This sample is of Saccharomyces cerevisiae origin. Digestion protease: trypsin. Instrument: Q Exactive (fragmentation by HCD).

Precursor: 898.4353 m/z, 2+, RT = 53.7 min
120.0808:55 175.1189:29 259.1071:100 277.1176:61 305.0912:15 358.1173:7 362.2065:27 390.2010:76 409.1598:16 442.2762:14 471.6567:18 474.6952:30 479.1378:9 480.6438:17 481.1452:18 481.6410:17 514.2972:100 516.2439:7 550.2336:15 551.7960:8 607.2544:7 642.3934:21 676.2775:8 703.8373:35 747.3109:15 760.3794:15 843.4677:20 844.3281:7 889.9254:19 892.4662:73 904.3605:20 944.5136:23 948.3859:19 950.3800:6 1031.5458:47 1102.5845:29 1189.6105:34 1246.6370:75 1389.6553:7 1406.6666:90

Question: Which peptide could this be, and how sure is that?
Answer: (+42.01)-SFLC(+57.02)GSASTSNKPIER
Confidence in the match: confident, 99%

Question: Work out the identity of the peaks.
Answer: 175.1189 is y1+, 514.2972 is y4+, 642.3934 is y5+, 843.4677 is y7+, 944.5136 is y8+, 1031.5458 is y9+, 1102.5845 is y10+, 551.7960 is y10++, 1189.6105 is y11+, 1246.6370 is y12+, 1406.6666 is y13+, 703.8373 is y13++, 760.3794 is y14++, 277.1176 is b2+, 390.2010 is b3+, 550.2336 is b4+, 607.2544 is b5+, 259.1071 is b2-H2O+, 676.2775 is b6-H2O+, 747.3109 is b7-H2O+, 362.2065 is a3+, 889.9254 is parent-NH3++, 305.0912 is int. C(+57.02)GS, 120.0808 is immonium F

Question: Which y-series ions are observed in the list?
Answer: y1, y4, y5, y7, y8, y9, y10, y11, y12, y13 and y14.

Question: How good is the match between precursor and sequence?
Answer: The error is -0.6 ppm relative to the theoretical m/z of 898.4358.

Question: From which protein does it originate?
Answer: GTP-binding protein RHO3 (RHO3, Q00245), residues 2 to 17.